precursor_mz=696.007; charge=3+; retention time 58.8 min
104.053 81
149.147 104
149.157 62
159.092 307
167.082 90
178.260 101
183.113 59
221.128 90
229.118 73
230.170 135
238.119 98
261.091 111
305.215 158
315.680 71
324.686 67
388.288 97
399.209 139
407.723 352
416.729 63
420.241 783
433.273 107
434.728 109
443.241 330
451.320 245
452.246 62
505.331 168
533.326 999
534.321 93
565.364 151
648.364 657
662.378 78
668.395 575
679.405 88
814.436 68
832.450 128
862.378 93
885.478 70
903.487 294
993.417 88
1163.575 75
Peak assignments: 451.320 y_1 | 565.364 y_2 | 679.405 y_3 | 862.378 b_7 | 993.417 b_8 | 662.378 y_3-NH3 | 221.128 a_2 | 104.053 immonium M | 159.092 immonium W | 305.215 whole tag
Assignment: TFTDHM[Oxidation]LMVEWNNK[TMTpro], more likely than not; or TFTDH[Oxidation]MLMVEWNNK[TMTpro], less likely
Too few site-determining ions to place the modification firmly.
Observed mass: 2084.999 Da

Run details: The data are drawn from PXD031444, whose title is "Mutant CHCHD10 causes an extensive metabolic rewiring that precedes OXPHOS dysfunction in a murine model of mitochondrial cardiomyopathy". Organism: Mus musculus. Sample conditions: material: heart. Proteins were proteolysed with trypsin. MS2 spectra: HCD, acquired on Orbitrap Fusion Lumos.